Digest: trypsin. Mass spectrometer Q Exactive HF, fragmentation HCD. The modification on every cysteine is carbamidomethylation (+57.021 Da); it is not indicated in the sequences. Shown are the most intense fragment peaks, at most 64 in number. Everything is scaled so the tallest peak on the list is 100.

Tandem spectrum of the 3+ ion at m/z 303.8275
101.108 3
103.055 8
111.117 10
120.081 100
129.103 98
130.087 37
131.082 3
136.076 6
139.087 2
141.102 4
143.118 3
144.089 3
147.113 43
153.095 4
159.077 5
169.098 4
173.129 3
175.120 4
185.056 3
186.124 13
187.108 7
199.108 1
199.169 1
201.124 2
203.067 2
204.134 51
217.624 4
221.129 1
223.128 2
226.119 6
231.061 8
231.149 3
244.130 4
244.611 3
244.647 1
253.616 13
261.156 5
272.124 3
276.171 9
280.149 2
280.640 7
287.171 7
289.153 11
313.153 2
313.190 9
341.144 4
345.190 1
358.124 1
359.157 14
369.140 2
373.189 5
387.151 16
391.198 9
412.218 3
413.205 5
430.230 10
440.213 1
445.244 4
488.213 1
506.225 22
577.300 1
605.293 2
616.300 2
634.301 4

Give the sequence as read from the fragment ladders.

In neutral form, the 3+ precursor at m/z 303.8275 has a mass of 908.461 Da.

We read the y series from the C-terminus, starting from water plus a proton (19.018):
y1 147.113: +128.095 = K
y2 204.134: +57.021 = G
y(n) 634.301: +430.167 = residues not identified by this step
MH+ - last y ion: 275.17 = tentatively F + K, order unknown

b series, read from the N-terminus, starting from a proton (1.007):
b2 276.171: +275.164 = tentatively F + K, order unknown
b3 391.198: +115.027 = D
b4 506.225: +115.027 = D
b5 605.293: +99.068 = V
How far from the last b ion to MH+ minus water? 286.16 = residues not identified by this step

b 605.293 plus y 204.134 differs from the neutral mass plus two protons by 101.05 = T

So far the sequence reads <275.164>DDVTGK, with masses in place of the unread parts.

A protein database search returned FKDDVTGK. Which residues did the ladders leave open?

FK weighs 275.163, for the gap of 275.164.
Total: 908.460 Da calculated, 908.461 Da from the precursor.

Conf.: confident
Fragment ions:
101.108: immonium K
120.081: immonium F
129.103: y1-H2O
130.087: y1-NH3
131.082: int. TG-CO
144.089: y3-H2O 2+
147.113: y1
153.095: y3 2+
159.077: int. TG
173.129: int. VT-CO
186.124: y2-H2O
187.108: y2-NH3
201.124: int. VT
203.067: int. DD-CO
204.134: y2
231.061: int. DD
244.130: int. KD
244.611: b4-H2O 2+
253.616: b4 2+
276.171: b2
287.171: y3-H2O
359.157: int. KDD
373.189: b3-H2O
391.198: b3
488.213: b4-H2O
506.225: b4
577.300: a5
605.293: b5
616.300: y6-H2O
634.301: y6